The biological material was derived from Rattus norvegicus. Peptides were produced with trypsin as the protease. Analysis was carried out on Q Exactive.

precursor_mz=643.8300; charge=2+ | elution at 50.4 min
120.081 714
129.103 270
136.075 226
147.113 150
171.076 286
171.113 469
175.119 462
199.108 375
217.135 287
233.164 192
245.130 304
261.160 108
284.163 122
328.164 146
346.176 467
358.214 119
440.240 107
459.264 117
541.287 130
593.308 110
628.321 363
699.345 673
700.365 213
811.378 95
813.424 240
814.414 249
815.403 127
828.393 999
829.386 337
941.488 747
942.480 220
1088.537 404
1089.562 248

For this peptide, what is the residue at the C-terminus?
Arginine (R)

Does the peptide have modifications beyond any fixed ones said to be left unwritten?
No, nothing to report.

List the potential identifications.
TPFLEASTHQR, probability 99%

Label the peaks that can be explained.
120.081 (immonium F), 171.113 (a2), 175.119 (y1), 199.108 (b2), 217.135 (int(PF-CO)), 233.164 (int(FL-CO)), 245.130 (int(PF)), 261.160 (int(FL)), 328.164 (b3-H2O), 346.176 (b3), 358.214 (int(PFL)), 440.240 (y3), 459.264 (b4), 541.287 (y4), 593.308 (y10++), 628.321 (y5), 699.345 (y6), 811.378 (y7-NH3), 828.393 (y7), 941.488 (y8), 1088.537 (y9)

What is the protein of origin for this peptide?
Plasminogen activator inhibitor 1 (Serpine1, P20961), residues 200 to 210.

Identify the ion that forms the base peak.
The peak at m/z 828.393 is the ion y7, which here means the last 7 residues (EASTHQR), charge 1+.

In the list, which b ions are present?
b2, b3 and b4.

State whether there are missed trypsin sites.
No.